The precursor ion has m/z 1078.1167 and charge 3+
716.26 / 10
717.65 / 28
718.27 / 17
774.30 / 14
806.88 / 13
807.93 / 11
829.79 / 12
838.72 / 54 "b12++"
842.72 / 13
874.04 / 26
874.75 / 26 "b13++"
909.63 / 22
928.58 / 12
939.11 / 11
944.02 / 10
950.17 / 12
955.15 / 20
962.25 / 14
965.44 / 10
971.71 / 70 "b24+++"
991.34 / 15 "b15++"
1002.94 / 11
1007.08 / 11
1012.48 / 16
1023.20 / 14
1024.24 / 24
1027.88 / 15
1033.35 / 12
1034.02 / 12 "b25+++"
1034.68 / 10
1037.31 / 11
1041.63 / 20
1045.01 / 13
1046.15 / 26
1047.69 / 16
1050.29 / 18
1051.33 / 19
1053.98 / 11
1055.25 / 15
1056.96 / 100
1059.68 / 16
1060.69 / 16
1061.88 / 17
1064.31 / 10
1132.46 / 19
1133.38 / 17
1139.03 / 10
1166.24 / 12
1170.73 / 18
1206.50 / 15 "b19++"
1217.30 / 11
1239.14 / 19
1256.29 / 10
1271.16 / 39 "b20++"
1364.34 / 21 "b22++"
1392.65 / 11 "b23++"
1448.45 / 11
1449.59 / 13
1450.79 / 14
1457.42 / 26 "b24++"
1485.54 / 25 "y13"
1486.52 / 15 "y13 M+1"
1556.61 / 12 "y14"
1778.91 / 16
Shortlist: {"(+229.16)-DMM(+15.99)ANFHLNDLEAPHEDDAEGEGEWD": "possible, 50%", "(+229.16)-DM(+15.99)MANFHLNDLEAPHEDDAEGEGEWD": "possible, 45%"}
From protein: Ribosome quality control complex subunit TCF25 (TCF25, Q9BQ70)
Residues: 651-676

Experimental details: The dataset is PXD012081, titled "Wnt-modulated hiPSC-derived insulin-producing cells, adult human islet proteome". Source species: Homo sapiens. The sample was digested using trypsin. MS/MS on Orbitrap Fusion, fragmentation by CID. Fragment masses are of low resolution, good to about 0.5 m/z.